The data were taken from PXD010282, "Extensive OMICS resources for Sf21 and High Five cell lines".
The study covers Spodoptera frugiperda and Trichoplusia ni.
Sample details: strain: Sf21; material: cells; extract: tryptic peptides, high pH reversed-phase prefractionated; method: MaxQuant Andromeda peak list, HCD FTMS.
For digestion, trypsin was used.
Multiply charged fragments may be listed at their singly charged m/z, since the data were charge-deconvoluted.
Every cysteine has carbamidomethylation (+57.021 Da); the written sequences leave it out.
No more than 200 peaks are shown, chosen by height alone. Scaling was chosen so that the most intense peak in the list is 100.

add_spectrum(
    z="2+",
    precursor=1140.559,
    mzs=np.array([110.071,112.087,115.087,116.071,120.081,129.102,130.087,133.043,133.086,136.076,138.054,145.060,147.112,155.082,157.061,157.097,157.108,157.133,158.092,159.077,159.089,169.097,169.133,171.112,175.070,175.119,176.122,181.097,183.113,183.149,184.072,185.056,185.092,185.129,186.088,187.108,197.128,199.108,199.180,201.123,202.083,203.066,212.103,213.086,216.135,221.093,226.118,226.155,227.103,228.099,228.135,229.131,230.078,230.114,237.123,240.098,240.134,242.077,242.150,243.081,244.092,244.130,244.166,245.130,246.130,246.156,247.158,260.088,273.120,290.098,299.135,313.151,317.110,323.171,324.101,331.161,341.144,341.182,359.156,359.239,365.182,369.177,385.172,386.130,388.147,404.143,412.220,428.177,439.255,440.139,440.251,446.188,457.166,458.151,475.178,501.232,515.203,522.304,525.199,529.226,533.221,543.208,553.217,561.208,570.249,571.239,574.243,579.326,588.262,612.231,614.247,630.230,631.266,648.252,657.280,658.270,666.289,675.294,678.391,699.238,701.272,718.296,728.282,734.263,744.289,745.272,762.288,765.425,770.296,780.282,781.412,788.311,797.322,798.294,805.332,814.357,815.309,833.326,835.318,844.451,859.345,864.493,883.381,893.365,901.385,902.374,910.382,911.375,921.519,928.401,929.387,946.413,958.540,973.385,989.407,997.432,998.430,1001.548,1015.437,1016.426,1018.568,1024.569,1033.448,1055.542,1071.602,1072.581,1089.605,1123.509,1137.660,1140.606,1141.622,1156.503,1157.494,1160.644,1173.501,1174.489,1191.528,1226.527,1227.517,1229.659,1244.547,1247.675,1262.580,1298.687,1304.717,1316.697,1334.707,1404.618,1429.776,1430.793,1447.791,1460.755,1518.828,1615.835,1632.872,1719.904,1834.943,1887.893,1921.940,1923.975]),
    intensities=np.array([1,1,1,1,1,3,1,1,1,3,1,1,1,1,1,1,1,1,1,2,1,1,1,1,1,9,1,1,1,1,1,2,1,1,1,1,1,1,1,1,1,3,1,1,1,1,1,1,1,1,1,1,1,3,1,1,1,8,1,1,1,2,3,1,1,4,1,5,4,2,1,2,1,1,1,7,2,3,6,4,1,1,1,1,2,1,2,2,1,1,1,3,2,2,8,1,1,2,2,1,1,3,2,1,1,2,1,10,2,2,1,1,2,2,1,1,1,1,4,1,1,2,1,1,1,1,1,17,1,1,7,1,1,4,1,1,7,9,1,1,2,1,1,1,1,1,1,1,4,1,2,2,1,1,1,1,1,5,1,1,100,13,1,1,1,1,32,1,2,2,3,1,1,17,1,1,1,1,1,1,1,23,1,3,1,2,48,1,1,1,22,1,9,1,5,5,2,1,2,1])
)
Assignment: DSGVSDSNALSSAAPGVSVGYLAR (0.99)
Mods: none
Elemental formula: C95H154N28O37
Matched intensity: 77%
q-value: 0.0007
Fragment ions: y1 +R at 175.119; y2 +A at 246.156; y3 +L at 359.239; y4 +Y at 522.304; y5 +G at 579.326; y6 +V at 678.391; y7 +S at 765.425; y8 +V at 864.493; y9 +G at 921.519; y10 +P at 1018.568; y11 +A at 1089.605; y12 +A at 1160.644; y13 +S at 1247.675; y14 +S at 1334.707; y15 +L at 1447.791; y16 +A at 1518.828; y17 +N at 1632.872; y18 +S at 1719.904; y19 +D at 1834.943; b2 +DS at 203.066; b3 +G at 260.088; b4 +V at 359.156; b5 +S at 446.188; b7 +DS at 648.252; b8 +N at 762.288; b9 +A at 833.326; b10 +L at 946.413; b11 +S at 1033.448; y1-H2O at 157.108; y1-NH3 at 158.092; y2-NH3 at 229.131; y10-NH3 at 1001.548; y11-H2O at 1071.602; y11-NH3 at 1072.581; y13-H2O at 1229.659; y14-H2O at 1316.697; y15-H2O at 1429.776; y17-NH3 at 1615.835; b2-H2O at 185.056; b3-H2O at 242.077; b4-H2O at 341.144; b5-H2O at 428.177; b6-H2O at 543.208; b9-H2O at 815.309; b10-H2O at 928.401; b10-NH3 at 929.387; b11-H2O at 1015.437; b11-NH3 at 1016.426; b13-H2O at 1173.501; b13-NH3 at 1174.489; b14-H2O at 1244.547; a2 at 175.070; a4 at 331.161; a9 at 805.332; int GV-CO at 129.102; int SG at 145.060; int PG at 155.082; int GV at 157.097; int AL-CO at 157.133; int SA at 159.077; int AP at 169.097; int LS-H2O at 183.113; int SN-H2O at 184.072; int AL at 185.129; int NA at 186.088; int VS at 187.108; int LS at 201.123; int SN at 202.083; int SAA-H2O at 212.103; int GY at 221.093; int APG at 226.118; int SAA at 230.114; int AAP at 240.134; int SGV at 244.130; int SNA at 273.120; int SDS at 290.098; int DSN at 317.110; int PGVS at 341.182; int DSNA at 388.147; int SDSN at 404.143; int PGVSV at 440.251; imm. R-NH3 at 112.087; imm. Y at 136.076; y1+i at 176.122; b3-H2O+i at 243.081; int SGV+i at 245.130; y2+i at 247.158